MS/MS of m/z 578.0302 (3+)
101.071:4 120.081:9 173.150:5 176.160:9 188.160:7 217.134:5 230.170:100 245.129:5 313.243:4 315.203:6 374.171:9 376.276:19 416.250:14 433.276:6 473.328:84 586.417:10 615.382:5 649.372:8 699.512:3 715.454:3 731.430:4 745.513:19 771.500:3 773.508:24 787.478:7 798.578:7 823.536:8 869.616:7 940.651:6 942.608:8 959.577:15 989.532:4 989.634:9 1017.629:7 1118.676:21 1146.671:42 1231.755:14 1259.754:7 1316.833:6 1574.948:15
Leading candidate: [TMT6plex]-WK[TMT6plex]PFEIPK[TMT6plex]
P(correct): 99%
Calculated monoisotopic mass: 1731.0692 Da
Source protein: Homogentisate 1,2-dioxygenase (HGD, Q93099)
Residues: 97-104
Organism: Homo sapiens
Residues whose order the peaks leave open: P3-F4
Assigned peaks: [(376.276, "y1"), (473.328, "y2"), (586.417, "y3"), (715.454, "y4"), (959.577, "y6"), (1316.833, "y7"), (416.250, "b1"), (773.508, "b2"), (1017.629, "b4"), (1146.671, "b5"), (1259.754, "b6"), (745.513, "a2"), (989.634, "a4"), (1118.676, "a5"), (1231.755, "a6"), (217.134, "internal-PF-CO"), (245.129, "internal-PF"), (374.171, "internal-PFE"), (731.430, "internal-K[TMT6plex]PFE"), (120.081, "imm. F"), (230.170, "tag ion")]

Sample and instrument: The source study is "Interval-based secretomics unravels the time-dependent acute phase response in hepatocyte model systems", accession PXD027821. Species sampled: Homo sapiens. Experimental condition: material: secretome (cell culture supernatant). The digest was prepared with trypsin. The mass spectrometer used for acquisition was Q Exactive.